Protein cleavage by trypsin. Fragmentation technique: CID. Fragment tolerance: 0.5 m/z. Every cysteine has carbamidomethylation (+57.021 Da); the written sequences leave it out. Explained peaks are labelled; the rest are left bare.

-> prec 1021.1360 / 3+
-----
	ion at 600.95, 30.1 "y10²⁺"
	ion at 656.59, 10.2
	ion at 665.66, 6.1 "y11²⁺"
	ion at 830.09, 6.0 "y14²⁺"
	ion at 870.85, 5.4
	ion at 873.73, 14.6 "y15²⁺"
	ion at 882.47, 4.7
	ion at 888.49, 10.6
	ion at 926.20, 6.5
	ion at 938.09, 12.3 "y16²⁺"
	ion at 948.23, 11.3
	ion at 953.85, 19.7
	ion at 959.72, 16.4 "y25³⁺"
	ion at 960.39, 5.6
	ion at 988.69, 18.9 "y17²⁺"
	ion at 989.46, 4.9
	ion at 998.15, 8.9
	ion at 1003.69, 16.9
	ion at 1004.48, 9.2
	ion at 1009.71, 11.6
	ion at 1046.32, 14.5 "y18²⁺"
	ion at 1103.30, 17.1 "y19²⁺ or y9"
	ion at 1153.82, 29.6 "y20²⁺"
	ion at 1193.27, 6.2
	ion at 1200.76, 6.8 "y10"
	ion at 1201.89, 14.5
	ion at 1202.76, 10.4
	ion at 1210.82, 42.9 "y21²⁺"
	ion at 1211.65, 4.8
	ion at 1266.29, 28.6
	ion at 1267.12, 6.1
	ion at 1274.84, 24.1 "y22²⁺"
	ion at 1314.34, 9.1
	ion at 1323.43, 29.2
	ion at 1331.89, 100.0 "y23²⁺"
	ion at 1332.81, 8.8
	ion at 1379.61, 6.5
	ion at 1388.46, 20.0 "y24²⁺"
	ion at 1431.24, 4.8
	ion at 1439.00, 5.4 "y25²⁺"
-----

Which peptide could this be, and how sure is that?
ANTLNQNTNDTESSNQEPSLQQDKEQK (0.99)